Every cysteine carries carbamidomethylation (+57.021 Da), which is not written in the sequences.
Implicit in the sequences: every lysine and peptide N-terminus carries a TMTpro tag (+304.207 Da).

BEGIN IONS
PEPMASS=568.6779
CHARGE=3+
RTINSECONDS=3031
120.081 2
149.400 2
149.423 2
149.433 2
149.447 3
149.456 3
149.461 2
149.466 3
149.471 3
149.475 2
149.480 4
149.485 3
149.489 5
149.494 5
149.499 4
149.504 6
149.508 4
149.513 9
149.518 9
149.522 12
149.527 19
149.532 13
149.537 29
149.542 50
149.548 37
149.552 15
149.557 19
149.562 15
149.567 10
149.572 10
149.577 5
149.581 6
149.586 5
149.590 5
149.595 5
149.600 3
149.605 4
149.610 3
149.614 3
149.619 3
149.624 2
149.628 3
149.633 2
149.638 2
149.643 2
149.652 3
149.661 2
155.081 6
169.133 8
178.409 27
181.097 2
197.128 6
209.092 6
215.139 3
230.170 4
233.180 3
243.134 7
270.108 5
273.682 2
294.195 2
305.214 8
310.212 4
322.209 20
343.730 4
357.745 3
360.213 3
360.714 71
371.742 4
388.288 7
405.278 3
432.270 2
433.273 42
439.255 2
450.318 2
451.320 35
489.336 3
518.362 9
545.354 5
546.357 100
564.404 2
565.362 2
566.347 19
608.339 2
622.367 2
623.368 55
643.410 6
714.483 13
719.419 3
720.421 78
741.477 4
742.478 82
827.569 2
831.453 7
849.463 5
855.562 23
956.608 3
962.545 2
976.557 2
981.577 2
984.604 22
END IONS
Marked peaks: y1 +K (451.320); y2 +D (566.347); y3 +G (623.368); y4 +P (720.421); y4++ (360.714); y5 +E (849.463); y6 +L (962.545); b1 +Q (433.273); b2 +L (546.357); b3 +P (643.410); b4 +V (742.478); b5 +L (855.562); b6 +E (984.604); y5-H2O (831.453); a1 (405.278); a2 (518.362); a4 (714.483); a5 (827.569); a6 (956.608); int(PG) (155.081); int(PV-CO) (169.133); int(PV) (197.128); int(LE-CO) (215.139); int(LE) (243.134); int(PGD) (270.108); int(LPV) (310.212); int(PVLE) (439.255); intact tag (305.214)
Ranked matches:
1. QLPVLEPGDK (0.99)
PTMs: only the fixed ones; Molecular formula: C65[13C]14H132N14[15N]4O22; Calculated mass: 1703.0115 Da; Mass error: +0.2 ppm; Intensity explained: 57%; Bond coverage: 9 of 9; From protein: Rab9 effector protein with kelch motifs (RABEPK, Q7Z6M1); Observed mass: 1703.012 Da

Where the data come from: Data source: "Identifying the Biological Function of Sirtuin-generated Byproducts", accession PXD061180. The sample comes from Homo sapiens. Sample conditions: strain: HCT116; material: cell lysate; extract: soluble fraction after 48-58 °C heat gradient; multiplexed treatments: water control, O-acetyl-ADP-ribose, ADP-ribose, nicotinamide, NAD, AMP (1 mM each). The enzyme used for digestion was trypsin. The instrument in this experiment was Orbitrap Fusion Lumos; ions were fragmented by HCD.